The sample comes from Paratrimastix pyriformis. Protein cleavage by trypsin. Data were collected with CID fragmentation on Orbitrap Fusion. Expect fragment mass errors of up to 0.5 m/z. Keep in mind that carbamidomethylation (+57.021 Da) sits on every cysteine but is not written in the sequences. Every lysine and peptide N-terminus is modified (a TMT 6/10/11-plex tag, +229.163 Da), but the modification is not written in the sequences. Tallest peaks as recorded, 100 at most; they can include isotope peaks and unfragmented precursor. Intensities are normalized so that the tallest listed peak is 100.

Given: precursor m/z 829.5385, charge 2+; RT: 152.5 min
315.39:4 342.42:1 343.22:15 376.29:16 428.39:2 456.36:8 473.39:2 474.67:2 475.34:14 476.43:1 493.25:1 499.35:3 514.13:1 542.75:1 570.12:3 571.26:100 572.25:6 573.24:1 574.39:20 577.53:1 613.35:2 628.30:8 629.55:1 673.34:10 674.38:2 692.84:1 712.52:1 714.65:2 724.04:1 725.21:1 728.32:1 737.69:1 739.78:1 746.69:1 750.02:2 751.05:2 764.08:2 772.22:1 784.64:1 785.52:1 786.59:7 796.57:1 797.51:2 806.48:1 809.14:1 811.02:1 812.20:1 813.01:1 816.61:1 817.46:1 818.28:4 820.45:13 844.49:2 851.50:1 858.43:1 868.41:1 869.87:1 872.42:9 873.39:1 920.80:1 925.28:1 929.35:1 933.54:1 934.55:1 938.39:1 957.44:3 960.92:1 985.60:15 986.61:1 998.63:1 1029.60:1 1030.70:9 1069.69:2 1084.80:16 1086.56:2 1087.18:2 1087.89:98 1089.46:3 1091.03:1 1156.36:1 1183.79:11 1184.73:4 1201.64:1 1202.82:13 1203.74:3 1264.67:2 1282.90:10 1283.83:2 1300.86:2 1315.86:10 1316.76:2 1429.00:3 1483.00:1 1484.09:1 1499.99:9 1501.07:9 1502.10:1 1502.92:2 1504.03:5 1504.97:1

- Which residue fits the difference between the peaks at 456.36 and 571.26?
  That is a gap of 114.90, so it matches aspartate (D) (residue mass 115.03).

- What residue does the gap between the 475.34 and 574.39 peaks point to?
  With a residue mass of 99.07, valine (V) matches the gap of 99.05.

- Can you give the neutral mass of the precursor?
  Neutral mass: 1657.062 Da; formula: (m/z − 1.00728) × 2.

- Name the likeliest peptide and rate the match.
  LLDGPFLVVVK, very high

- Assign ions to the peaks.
  315.39 = a1, 343.22 = b1, 376.29 = y1, 456.36 = b2, 475.34 = y2, 476.43 = y2 iso1, 571.26 = b3, 572.25 = b3 iso1, 574.39 = y3, 628.30 = b4, 673.34 = y4, 674.38 = y4 iso1, 786.59 = y5, 820.45 = p-H2O(2+), 872.42 = b6, 873.39 = b6 iso1, 985.60 = b7, 986.61 = b7 iso1, 1030.70 = y7, 1084.80 = b8, 1087.89 = y8, 1183.79 = b9, 1202.82 = y9, 1203.74 = y9 iso1, 1282.90 = b10, 1283.83 = b10 iso1, 1315.86 = y10, 1316.76 = y10 iso1